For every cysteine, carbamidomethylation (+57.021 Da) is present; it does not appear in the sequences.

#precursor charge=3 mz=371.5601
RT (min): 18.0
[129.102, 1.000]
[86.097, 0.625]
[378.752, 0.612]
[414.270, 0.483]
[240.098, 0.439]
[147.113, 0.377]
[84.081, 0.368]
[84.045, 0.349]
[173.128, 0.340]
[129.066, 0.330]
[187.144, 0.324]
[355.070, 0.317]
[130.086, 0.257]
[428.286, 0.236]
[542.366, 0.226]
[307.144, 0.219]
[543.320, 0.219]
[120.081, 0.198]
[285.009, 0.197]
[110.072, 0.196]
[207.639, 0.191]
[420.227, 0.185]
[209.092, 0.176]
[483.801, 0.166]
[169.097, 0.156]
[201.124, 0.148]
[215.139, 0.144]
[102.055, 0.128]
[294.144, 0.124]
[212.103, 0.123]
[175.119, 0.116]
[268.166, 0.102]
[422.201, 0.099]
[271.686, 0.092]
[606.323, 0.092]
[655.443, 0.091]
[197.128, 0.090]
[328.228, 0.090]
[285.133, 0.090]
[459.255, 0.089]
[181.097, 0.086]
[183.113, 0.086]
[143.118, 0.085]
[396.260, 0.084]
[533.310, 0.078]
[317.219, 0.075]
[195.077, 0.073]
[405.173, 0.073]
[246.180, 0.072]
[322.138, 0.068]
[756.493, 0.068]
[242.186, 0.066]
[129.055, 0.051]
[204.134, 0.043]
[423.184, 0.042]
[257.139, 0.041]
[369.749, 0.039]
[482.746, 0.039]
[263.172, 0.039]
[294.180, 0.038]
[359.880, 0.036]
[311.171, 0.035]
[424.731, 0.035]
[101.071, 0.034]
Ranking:
- EQVTLKPAVK [confident, 99%]
PTMs: none
Mass error: -1.5 ppm
Intensity explained: 56%
Protein: PDZ and LIM domain protein Zasp (PSYICH_LOCUS8488, A0A9P0CZ39)
Species: Psylliodes chrysocephalus
Fragment ions: 84.045 -> E-H2O immonium | 84.081 -> K-NH3 immonium | 86.097 -> L/I immonium | 101.071 -> Q immonium | 102.055 -> a1 | 129.102 -> y1-H2O | 130.086 -> y1-NH3 | 147.113 -> y1 | 207.639 -> y4++ | 240.098 -> b2-H2O | 246.180 -> y2 | 263.172 -> y5-NH3++ | 268.166 -> PAV internal | 271.686 -> y5++ | 317.219 -> y3 | 328.228 -> y6++ | 369.749 -> y7-H2O++ | 378.752 -> y7++ | 396.260 -> y4-H2O | 414.270 -> y4 | 428.286 -> y8++ | 483.801 -> y9-NH3++ | 542.366 -> y5 | 655.443 -> y6 | 756.493 -> y7

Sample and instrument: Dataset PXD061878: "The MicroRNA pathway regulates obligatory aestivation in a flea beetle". Species of origin: Psylliodes chrysocephalus. Conditions of this sample: material: whole body, adult females (pool of 4). Digestion enzyme: trypsin. The instrument was Q Exactive, and the fragmentation method was HCD.